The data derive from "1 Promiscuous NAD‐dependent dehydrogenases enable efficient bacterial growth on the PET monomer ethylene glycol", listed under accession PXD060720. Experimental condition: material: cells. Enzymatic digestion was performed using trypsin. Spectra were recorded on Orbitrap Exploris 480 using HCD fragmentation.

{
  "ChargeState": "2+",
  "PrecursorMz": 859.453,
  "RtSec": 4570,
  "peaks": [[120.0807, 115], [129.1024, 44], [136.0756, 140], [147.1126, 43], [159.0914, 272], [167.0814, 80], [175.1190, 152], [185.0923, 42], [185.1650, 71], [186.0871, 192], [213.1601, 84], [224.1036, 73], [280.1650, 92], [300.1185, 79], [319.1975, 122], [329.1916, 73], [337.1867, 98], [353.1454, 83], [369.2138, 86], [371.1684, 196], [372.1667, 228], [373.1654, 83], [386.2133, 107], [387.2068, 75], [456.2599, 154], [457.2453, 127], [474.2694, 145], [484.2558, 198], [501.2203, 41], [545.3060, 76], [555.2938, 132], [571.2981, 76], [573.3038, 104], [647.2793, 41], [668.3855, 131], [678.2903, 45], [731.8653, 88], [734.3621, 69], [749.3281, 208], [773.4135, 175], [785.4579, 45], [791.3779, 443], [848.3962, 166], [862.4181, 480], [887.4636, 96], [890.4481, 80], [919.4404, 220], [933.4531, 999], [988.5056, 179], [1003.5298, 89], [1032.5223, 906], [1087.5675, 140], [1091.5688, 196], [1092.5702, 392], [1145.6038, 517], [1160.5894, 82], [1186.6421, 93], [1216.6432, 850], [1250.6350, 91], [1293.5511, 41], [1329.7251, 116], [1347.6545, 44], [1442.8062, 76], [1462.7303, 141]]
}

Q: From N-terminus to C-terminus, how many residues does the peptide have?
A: Peptide length = 18 residues.

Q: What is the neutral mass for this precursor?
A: (m/z − 1.00728) × 2 = 1716.891 Da.

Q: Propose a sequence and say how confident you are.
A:
#1 FGPSIALVAAGYNAGPGR (0.99)

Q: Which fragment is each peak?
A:
ion	m/z
y1+	175.1190
y3+	329.1916
y4+	386.2133
y5+	457.2453
y6+	571.2981
y7+	734.3621
y8+	791.3779
y9+	862.4181
y10+	933.4531
y11+	1032.5223
y12+	1145.6038
y13+	1216.6432
y14+	1329.7251
b6+	573.3038
b8+	785.4579
b4-H2O+	371.1684
b5-H2O+	484.2558
b6-H2O+	555.2938
b7-H2O+	668.3855
a6+	545.3060
int. PS-H2O	167.0814
int. PS	185.0923
int. LV-CO	185.1650
int. NA	186.0871
int. LV	213.1601
int. PSIA	369.2138
Imm-F	120.0807
Imm-Y	136.0756

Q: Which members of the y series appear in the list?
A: y1, y3, y4, y5, y6, y7, y8, y9, y10, y11, y12, y13 and y14.

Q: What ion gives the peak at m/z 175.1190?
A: The signal at m/z 175.1190 corresponds to y1+, namely the last residue (R), charge 1+.

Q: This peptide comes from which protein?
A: Lytic transglycosylase, catalytic (Pden_0705, A1AZX3), residues 570 to 587.